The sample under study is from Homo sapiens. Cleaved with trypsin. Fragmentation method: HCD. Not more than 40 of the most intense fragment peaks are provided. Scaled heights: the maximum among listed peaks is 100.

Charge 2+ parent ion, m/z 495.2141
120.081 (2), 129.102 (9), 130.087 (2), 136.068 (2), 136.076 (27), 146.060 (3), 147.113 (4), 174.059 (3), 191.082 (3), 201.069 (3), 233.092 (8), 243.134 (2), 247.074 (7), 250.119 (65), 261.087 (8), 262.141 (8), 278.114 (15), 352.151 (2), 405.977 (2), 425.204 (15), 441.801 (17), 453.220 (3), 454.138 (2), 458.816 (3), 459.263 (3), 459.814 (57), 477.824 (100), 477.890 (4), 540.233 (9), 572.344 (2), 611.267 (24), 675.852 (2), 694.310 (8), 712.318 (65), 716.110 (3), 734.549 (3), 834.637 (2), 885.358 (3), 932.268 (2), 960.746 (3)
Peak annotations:
ion	m/z
y_1 +K	147.113
y_2 +D	262.141
y_3 +Y	425.204
y_4 +D	540.233
y_5 +A	611.267
y_6 +T	712.318
b_2 +NY	278.114
y_1-H2O	129.102
y_1-NH3	130.087
y_6-H2O	694.310
b_2-NH3	261.087
a_2	250.119
imm Y	136.076
Possible peptides:
- NYTADYDK - confident
Formula: C43H60N10O17 | Explained intensity: 51% | Cleavages seen: 6 of 7